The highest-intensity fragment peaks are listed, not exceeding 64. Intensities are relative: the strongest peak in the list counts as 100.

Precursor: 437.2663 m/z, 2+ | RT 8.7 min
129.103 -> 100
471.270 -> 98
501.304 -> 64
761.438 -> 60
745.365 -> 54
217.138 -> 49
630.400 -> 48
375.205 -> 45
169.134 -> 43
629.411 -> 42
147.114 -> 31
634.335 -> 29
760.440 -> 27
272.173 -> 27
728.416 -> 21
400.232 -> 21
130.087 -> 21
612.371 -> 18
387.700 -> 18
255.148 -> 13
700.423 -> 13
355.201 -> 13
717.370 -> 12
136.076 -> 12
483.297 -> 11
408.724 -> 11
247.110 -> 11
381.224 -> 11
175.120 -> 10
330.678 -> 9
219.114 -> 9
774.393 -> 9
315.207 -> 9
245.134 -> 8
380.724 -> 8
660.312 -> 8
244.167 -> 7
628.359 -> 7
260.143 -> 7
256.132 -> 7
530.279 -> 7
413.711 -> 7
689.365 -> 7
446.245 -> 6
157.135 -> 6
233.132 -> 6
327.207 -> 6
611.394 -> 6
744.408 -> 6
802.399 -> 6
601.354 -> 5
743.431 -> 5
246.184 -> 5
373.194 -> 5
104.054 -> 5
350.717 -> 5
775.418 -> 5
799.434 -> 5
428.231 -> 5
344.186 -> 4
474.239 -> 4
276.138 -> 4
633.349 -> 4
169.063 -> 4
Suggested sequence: LMKPSAVK
Match probability: 98%
PTMs: none
Monoisotopic mass: 872.5154 Da
Error: +3.1 ppm
Matched intensity: 38%
From protein: Methionyl-tRNA formyltransferase (fmt, A0A8S0X0T5)
Position in protein: 42-49
Organism: Acididesulfobacillus acetoxydans
Order not fixed by the main ion series: P4-A6
Peak identities: Imm-M (104.05), y1-H2O (129.10), y1-NH3 (130.09), y1 (147.11), a2 (217.14), b2 (245.13), y2 (246.18), internal-PSA (256.13), y6^2+ (315.21), b7-H2O^2+ (355.20), y7^2+ (380.72), y5-H2O (483.30), y5 (501.30), y6-H2O (611.39), y6-NH3 (612.37), b6 (628.36), y6 (629.41), y7-NH3 (743.43), y7 (760.44)

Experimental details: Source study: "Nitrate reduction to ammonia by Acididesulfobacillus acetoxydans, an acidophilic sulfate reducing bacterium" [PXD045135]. The biological material was derived from Acididesulfobacillus acetoxydans. Proteolytic enzyme: trypsin. Instrument: Orbitrap Exploris 480, HCD.